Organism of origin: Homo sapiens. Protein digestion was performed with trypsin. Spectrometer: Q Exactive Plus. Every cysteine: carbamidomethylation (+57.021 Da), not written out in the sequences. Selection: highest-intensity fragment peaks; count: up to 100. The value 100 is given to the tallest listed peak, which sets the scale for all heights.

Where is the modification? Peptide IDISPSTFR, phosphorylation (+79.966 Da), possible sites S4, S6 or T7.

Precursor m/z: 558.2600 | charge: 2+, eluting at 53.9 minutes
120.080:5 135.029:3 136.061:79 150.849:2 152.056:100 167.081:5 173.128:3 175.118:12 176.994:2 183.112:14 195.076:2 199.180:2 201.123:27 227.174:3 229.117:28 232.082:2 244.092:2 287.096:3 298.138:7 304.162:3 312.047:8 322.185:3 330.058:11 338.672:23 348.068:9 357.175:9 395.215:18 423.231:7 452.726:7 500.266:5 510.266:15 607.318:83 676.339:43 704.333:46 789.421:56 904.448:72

It is S4, and not S6, that fits y5++ at 304.162, y4 at 510.266 and y5 at 607.318. Checked against y3 at 423.231, y4 at 510.266 and y5 at 607.318: S4 fits, no fit for T7. So it is S4: IDIS[+79.9663]PSTFR.

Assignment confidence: 99%
Peak annotations:
120.080,imm. F
175.118,y1
201.123,a2
229.117,b2
304.162,y5++
322.185,y2
338.672,y6-H3PO4++
395.215,y7-H3PO4++
423.231,y3
452.726,y8-H3PO4++
510.266,y4
607.318,y5
676.339,y6-H3PO4
789.421,y7-H3PO4
904.448,y8-H3PO4